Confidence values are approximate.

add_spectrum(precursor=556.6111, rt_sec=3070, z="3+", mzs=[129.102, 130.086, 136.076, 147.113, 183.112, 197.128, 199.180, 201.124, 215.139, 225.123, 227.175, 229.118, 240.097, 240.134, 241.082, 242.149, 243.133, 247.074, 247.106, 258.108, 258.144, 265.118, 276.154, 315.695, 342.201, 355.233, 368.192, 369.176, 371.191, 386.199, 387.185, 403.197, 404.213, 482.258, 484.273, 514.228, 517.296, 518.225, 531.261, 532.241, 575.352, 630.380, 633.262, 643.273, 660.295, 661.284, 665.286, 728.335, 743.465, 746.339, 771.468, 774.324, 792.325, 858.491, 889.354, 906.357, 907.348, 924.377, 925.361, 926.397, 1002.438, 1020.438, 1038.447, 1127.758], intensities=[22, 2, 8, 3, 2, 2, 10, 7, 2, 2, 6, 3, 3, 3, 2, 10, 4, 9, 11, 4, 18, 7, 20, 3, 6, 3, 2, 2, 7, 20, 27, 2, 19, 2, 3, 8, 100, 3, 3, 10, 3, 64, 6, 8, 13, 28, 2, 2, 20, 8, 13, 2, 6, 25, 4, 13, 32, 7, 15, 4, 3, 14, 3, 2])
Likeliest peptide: EYKQ(+0.98)EMDLLLQEK
Reliability: high, 99%
Chemical formula: C73H118N16O26S | Mass error: -0.6 ppm | Explained intensity: 80%
Identified fragments: 129.10 = y1-H2O | 130.09 = y1-NH3 | 136.08 = Imm-Y | 147.11 = y1 | 199.18 = int LL-CO | 201.12 = int DL-CO | 227.18 = int LL | 229.12 = int DL | 240.10 = int QE-H2O | 242.15 = int LQ | 247.07 = int MD | 258.11 = int QE | 258.14 = y2-H2O | 265.12 = a2 | 276.15 = y2 | 315.70 = y5++ | 342.20 = int DLL | 355.23 = int LLQ | 371.19 = int LQE | 386.20 = y3-H2O | 387.19 = y3-NH3 | 403.20 = b3-H2O | 404.21 = y3 | 484.27 = int LLQE | 517.30 = y4 | 518.23 = int KQ(+0.98)EM | 532.24 = b4-H2O | 630.38 = y5 | 661.28 = b5-H2O | 743.47 = y6 | 792.33 = b6-H2O | 858.49 = y7 | 907.35 = b7-H2O | 925.36 = b7 | 1020.44 = b8-H2O | 1038.45 = b8

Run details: Sample: Homo sapiens. Digestion: trypsin. Fragmentation by HCD.